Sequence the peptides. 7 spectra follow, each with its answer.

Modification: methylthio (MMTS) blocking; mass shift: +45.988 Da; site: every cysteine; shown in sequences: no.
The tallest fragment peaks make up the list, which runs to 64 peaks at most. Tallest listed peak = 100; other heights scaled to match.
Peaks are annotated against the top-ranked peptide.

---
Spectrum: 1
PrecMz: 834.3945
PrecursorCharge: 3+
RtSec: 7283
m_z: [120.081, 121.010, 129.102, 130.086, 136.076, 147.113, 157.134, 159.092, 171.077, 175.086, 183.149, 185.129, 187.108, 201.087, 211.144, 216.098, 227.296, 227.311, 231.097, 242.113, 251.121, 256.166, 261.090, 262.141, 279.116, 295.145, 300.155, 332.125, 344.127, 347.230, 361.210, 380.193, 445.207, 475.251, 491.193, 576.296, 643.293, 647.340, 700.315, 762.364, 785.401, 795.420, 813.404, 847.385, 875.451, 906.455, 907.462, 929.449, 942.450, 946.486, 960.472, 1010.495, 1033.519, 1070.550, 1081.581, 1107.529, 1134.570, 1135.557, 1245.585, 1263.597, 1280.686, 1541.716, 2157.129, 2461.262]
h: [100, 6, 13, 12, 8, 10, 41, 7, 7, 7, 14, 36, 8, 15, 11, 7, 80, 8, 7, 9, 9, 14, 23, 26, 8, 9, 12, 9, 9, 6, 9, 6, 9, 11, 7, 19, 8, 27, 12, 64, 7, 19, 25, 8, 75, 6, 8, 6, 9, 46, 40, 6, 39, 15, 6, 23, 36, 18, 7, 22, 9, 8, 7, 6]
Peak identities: 147.113 y1 | 262.141 y2 | 361.210 y3 | 475.251 y4 | 576.296 y5 | 647.340 y6 | 762.364 y7 | 875.451 y8 | 946.486 y9 | 1033.519 y10 | 1134.570 y11 | 1263.597 y12 | 1541.716 y14 | 185.129 b2 | 256.166 b3 | 643.293 b6 | 700.315 b7 | 813.404 b8 | 960.472 b9 | 1107.529 b10 | 129.102 y1-H2O | 130.086 y1-NH3 | 929.449 y9-NH3 | 1245.585 y12-H2O | 942.450 b9-H2O | 157.134 a2 | 785.401 a8 | 201.087 internal-AE | 216.098 internal-TN | 231.097 internal-ET | 251.121 internal-FM-CO | 261.090 internal-ME | 279.116 internal-FM | 295.145 internal-FF | 300.155 internal-EGL | 120.081 imm. F
Best candidate: ALAEEEGLFFMETSALDATNVDK (confidence 0.99)

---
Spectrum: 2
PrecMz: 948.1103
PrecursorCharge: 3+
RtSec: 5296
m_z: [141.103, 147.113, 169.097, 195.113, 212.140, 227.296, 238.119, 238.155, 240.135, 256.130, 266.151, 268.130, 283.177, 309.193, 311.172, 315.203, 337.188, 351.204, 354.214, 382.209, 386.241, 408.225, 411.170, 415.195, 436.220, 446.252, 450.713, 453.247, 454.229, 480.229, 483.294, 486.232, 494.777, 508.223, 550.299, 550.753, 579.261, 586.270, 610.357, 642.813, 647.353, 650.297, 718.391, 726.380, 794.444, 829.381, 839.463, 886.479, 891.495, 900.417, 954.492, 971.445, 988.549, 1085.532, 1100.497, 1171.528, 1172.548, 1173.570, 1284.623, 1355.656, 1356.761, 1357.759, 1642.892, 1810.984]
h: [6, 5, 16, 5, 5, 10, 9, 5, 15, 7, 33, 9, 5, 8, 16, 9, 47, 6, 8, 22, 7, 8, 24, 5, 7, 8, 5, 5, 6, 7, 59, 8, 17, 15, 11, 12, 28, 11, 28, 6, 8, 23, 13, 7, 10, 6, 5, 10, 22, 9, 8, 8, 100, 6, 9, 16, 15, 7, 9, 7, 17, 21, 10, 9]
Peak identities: 147.113 y1 | 386.241 y4 | 483.294 y5 | 726.380 y8 | 839.463 y9 | 954.492 y10 | 1085.532 y11 | 829.381 b7 | 415.195 b7++ | 900.417 b8 | 450.713 b8++ | 486.232 b9++ | 1100.497 b10 | 550.753 b10++ | 1171.528 b11 | 586.270 b11++ | 1284.623 b12 | 642.813 b12++ | 1355.656 b13 | 240.135 internal-PAA | 266.151 internal-APP | 337.188 internal-APPA
Best candidate: RESQEQAAAEAIADEASMDIDGAPPAAK (confidence 0.99)

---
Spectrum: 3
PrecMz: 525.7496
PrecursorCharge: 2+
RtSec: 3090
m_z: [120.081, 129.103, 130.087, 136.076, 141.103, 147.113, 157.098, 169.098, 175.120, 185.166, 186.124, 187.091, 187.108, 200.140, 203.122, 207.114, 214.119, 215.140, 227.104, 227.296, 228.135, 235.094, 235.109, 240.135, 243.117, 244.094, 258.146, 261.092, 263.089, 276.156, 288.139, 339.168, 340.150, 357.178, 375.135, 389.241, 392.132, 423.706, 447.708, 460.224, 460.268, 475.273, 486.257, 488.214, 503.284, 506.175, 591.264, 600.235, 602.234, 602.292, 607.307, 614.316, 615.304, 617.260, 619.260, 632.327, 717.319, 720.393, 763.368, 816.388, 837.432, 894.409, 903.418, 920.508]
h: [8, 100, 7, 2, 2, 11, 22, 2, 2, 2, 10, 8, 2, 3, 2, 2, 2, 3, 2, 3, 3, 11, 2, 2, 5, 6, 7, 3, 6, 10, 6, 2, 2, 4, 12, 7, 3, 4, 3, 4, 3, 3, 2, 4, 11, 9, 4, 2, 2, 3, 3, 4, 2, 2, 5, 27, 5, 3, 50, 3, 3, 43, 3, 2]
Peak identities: 147.113 y1 | 276.156 y2 | 389.241 y3 | 503.284 y4 | 632.327 y5 | 763.368 y6 | 894.409 y7 | 447.708 y7++ | 157.098 b2 | 288.139 b3 | 130.087 y1-NH3 | 258.146 y2-H2O | 486.257 y4-NH3 | 614.316 y5-H2O | 615.304 y5-NH3 | 129.103 a2 | 200.140 internal-NI-CO | 228.135 internal-NI | 235.094 internal-MM-CO | 244.094 internal-EN | 261.092 internal-ME | 263.089 internal-MM | 339.168 internal-ENI-H2O | 357.178 internal-ENI | 375.135 internal-MEN | 392.132 internal-MME | 506.175 internal-MMEN
Best candidate: GVMMENIEK (confidence 0.99)

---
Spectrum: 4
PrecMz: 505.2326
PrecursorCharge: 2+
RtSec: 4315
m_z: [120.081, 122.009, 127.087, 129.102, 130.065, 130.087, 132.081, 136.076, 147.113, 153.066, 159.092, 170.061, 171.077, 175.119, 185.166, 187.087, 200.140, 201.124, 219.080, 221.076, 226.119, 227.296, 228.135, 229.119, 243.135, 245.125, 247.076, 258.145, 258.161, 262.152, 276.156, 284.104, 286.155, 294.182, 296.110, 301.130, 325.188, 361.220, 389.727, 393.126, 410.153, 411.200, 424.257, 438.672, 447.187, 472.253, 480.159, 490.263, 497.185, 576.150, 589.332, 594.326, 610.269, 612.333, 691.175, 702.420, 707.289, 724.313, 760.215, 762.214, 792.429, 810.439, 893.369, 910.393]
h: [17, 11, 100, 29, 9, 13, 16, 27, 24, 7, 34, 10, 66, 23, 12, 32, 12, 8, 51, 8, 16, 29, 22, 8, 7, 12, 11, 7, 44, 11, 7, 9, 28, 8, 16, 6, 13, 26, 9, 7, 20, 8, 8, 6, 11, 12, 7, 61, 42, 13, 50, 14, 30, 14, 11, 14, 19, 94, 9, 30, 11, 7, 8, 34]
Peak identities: 147.113 y1 | 296.110 y2 | 410.153 y3 | 497.185 y4 | 610.269 y5 | 724.313 y6 | 910.393 y7 | 286.155 b2 | 129.102 y1-H2O | 130.087 y1-NH3 | 393.126 y3-NH3 | 480.159 y4-NH3 | 707.289 y6-NH3 | 893.369 y7-NH3 | 447.187 y7-NH3++ | 258.161 a2 | 159.092 imm. W
Best candidate: VWNLSNCK (confidence 0.99)

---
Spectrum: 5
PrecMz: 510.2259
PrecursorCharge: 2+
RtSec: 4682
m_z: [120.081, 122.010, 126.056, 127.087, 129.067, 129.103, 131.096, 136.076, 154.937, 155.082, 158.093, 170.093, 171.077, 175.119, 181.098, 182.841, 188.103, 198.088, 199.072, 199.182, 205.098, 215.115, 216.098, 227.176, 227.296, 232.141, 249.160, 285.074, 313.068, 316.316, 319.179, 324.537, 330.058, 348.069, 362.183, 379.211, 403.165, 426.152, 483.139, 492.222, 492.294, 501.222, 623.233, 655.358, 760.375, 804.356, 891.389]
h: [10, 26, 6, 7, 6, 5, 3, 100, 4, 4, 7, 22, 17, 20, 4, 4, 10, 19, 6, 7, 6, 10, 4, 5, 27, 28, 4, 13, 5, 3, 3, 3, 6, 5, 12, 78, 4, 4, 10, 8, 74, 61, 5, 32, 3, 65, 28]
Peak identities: 175.119 y1 | 232.141 y2 | 379.211 y3 | 492.294 y4 | 655.358 y5 | 804.356 y6 | 891.389 y7 | 216.098 b2 | 158.093 y1-NH3 | 215.115 y2-NH3 | 362.183 y3-NH3 | 198.088 b2-H2O | 199.072 b2-NH3 | 348.069 b3-NH3 | 623.233 b5-H2O | 188.103 a2 | 501.222 parent-H2O++ | 205.098 internal-FG | 285.074 internal-CY-CO | 313.068 internal-CY | 426.152 internal-CYL | 120.081 imm. F | 136.076 imm. Y
Best candidate: QSCYLFGR (confidence 0.99)

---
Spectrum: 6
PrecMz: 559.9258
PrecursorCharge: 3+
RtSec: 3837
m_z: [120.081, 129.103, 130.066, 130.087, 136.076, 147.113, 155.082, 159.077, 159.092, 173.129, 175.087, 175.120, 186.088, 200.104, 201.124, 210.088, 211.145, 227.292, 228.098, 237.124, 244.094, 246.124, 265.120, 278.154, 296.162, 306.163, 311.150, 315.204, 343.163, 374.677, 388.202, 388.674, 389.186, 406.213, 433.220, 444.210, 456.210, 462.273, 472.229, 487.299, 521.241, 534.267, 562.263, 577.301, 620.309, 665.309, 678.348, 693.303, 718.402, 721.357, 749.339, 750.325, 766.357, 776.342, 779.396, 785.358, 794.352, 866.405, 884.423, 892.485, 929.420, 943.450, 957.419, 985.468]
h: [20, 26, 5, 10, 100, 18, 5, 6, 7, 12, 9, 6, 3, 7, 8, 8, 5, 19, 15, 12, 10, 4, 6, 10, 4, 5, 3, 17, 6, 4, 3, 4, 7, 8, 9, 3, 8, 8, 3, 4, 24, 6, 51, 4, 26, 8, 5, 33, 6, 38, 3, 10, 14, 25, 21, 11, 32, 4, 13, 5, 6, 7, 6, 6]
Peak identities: 147.113 y1 | 278.154 y2 | 406.213 y3 | 521.241 y4 | 620.309 y5 | 721.357 y6 | 884.423 y7 | 985.468 y8 | 433.220 b3 | 562.263 b4 | 693.303 b5 | 794.352 b6 | 957.419 b7 | 129.103 y1-H2O | 130.087 y1-NH3 | 388.202 y3-H2O | 389.186 y3-NH3 | 866.405 y7-H2O | 776.342 b6-H2O | 388.674 b6-H2O++ | 534.267 a4 | 665.309 a5 | 766.357 a6 | 929.420 a7 | 173.129 internal-TV-CO | 201.124 internal-TV | 237.124 internal-TY-CO | 244.094 internal-DQ | 265.120 internal-TY | 343.163 internal-VDQ | 444.210 internal-TVDQ | 120.081 imm. F | 136.076 imm. Y
Best candidate: RFEEMTYTVDQMK (confidence 0.99)

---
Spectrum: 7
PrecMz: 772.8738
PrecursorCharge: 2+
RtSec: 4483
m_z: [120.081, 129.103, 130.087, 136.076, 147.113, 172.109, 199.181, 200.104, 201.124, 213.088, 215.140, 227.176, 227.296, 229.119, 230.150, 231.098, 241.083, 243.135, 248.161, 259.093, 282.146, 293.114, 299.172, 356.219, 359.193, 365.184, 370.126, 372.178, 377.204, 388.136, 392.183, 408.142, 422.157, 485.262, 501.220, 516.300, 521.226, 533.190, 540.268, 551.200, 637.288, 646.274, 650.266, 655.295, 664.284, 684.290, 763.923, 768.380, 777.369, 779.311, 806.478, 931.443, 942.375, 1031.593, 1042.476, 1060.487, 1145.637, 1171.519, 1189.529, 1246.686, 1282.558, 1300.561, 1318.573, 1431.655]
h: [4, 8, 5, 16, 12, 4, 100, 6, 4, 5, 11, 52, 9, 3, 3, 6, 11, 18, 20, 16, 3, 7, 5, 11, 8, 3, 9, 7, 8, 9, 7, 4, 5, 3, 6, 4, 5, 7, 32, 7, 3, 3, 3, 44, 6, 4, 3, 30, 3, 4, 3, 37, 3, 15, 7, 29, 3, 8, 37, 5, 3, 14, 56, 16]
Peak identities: 147.113 y1 | 248.161 y2 | 377.204 y3 | 540.268 y4 | 655.295 y5 | 768.380 y6 | 931.443 y7 | 1060.487 y8 | 1189.529 y9 | 1318.573 y10 | 1431.655 y11 | 227.176 b2 | 356.219 b3 | 485.262 b4 | 777.369 b6 | 129.103 y1-H2O | 130.087 y1-NH3 | 230.150 y2-H2O | 359.193 y3-H2O | 637.288 y5-H2O | 1042.476 y8-H2O | 1171.519 y9-H2O | 1300.561 y10-H2O | 199.181 a2 | 201.124 internal-ID-CO | 213.088 internal-ET-H2O | 215.140 internal-LE-CO | 229.119 internal-ID | 231.098 internal-ET | 241.083 internal-EE-H2O | 243.135 internal-LE | 259.093 internal-EE | 293.114 internal-EY | 370.126 internal-EEE-H2O | 372.178 internal-LEE | 388.136 internal-EEE | 392.183 internal-YID | 408.142 internal-DYE | 422.157 internal-EEY | 501.220 internal-LEEE | 521.226 internal-EYID | 551.200 internal-EEEY | 136.076 imm. Y
Best candidate: ILEEEYIDYETK (confidence 0.99)

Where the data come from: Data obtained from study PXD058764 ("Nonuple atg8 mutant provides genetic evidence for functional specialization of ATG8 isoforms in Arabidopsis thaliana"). The sample analysed here came from Arabidopsis thaliana. Experimental condition: strain: Col-0; material: seedlings, 7-day-old; extract: streptavidin pull-down of biotinylated proteins, on-bead trypsin digest. Peptides were generated by digestion with trypsin. Acquired on Orbitrap Exploris 480 with HCD.